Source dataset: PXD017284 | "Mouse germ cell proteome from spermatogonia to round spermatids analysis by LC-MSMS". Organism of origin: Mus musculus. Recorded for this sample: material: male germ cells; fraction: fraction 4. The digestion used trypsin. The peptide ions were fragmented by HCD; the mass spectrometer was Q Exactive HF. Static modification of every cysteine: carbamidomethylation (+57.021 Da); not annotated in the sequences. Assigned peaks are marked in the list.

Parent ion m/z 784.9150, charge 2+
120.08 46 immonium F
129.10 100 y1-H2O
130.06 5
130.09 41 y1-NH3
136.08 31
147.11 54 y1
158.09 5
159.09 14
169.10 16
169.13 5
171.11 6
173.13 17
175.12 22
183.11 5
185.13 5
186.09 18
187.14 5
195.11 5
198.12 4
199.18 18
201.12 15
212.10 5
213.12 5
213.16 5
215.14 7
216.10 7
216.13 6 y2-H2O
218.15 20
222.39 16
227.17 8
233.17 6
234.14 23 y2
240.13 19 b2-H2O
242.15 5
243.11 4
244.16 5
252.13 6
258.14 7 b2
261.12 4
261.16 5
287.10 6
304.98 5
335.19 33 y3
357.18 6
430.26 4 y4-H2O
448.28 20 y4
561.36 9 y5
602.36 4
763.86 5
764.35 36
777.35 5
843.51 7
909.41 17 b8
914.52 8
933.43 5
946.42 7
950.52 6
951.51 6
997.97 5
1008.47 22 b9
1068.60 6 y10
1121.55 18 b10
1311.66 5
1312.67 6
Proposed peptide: KENEGFGFVILTSK (firm, 99%)
Modified residues: none | Precursor error: -5.8 ppm | Intensity explained: 50% | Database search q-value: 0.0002 | From protein: Membrane-associated guanylate kinase, WW and PDZ domain-containing protein 3 (Magi3, Q9EQJ9) | Residues: 858-871 | Measured neutral mass: 1567.815 Da | Order not shown by the fragments: K1-E2, N3-E4, G5-F8